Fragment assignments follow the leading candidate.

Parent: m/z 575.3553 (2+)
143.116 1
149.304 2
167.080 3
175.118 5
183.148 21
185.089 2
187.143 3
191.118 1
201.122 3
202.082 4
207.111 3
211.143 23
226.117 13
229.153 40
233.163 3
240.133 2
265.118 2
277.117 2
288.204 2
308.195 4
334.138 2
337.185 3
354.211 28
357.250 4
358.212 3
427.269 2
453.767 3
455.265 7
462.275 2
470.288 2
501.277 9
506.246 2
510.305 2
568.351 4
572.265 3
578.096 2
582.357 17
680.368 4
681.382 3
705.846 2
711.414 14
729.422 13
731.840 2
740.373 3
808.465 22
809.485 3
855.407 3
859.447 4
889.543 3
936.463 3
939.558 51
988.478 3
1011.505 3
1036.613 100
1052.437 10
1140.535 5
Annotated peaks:
229.153	y2+
357.250	y3+
582.357	y5+
729.422	y6+
939.558	y8+
470.288	y8++
1036.613	y9+
211.143	b2+
308.195	b3+
568.351	b5+
510.305	y9-NH3++
183.148	a2+
226.117	int PQ
354.211	int PQK
358.212	int PLF
455.265	int PPLF
501.277	int FPQK
711.414	int PLFPQK
Interpretation: IPPLFPQKPL 0.99
Calculated monoisotopic mass: 1148.6958 Da | Mass error: +0.2 ppm | Matched intensity: 73% | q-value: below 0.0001 | Species: Homo sapiens | Neutral mass: 1148.696 Da | Specificity: one end was not made by the enzyme | Order not fixed by the main ion series: P6-Q7, P9-L10

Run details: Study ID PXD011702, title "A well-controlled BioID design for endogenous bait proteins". Sample origin: Homo sapiens. Conditions of this sample: strain: HCT116; material: cells; treatment: doxorubicin and biotin; dose: doxorubicin 1 µM; biotin 50 µM; time: 24 h; medium: McCoy's 5A with dialyzed FBS; extract: streptavidin enrichment of biotinylated proteins. Protease: trypsin. The mass spectrometer was Q Exactive. These are deconvoluted peaks, so an ion of higher charge, the precursor included, can appear at its 1+ m/z.